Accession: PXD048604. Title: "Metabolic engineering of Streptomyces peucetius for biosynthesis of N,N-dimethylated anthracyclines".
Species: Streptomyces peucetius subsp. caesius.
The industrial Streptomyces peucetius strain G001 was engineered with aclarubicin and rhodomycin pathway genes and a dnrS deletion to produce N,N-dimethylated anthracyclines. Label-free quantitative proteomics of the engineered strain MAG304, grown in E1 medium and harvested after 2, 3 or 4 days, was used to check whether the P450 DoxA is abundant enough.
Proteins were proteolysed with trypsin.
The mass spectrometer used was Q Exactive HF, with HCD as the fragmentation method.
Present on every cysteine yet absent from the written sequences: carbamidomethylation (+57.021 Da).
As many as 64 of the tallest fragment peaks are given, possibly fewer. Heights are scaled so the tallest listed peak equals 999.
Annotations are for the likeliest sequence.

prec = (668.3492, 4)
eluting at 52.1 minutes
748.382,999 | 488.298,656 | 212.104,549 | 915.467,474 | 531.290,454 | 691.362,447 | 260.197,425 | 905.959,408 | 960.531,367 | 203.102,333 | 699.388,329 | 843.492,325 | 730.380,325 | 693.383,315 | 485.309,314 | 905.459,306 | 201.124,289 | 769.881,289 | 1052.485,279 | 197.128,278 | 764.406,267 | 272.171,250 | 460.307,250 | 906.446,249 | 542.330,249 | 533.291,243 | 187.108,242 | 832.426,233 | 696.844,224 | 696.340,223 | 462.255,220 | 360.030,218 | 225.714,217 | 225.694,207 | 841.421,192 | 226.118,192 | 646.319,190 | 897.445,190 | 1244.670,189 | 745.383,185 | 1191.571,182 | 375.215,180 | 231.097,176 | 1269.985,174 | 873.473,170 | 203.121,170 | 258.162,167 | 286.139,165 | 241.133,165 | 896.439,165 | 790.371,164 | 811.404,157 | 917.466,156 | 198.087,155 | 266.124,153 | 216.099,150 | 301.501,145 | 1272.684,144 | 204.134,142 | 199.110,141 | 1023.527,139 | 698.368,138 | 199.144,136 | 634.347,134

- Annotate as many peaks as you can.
  260.197 y2; 462.255 y4; 533.291 y5; 634.347 y6; 691.362 y7; 748.382 y8; 375.215 b3; 488.298 b4; 699.388 b6; 915.467 b8; 1272.684 b11; 841.421 b15 2+; 905.459 b17 2+; 730.380 y8-H2O; 897.445 b8-H2O; 696.844 b12-NH3 2+; 832.426 b15-H2O 2+; 896.439 b17-H2O 2+; 460.307 a4; 198.087 int GSA-H2O; 216.099 int GSA; 905.959 b17 2+ iso1

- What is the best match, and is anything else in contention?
  RFALPNTDILMHQGSAGLGGTASDIK (confidence 0.99)

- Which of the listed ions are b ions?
  b3, b4, b6, b8, b11, b15 and b17.

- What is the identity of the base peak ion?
  At m/z 748.382: y8, corresponding to the last 8 residues (GGTASDIK), charge 1+.

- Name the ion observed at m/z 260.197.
  The annotation at m/z 260.197 is y2, which stands for the last 2 residues (IK), charge 1+.

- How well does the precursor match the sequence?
  With a calculated m/z of 668.3472, the error comes to +3.1 ppm.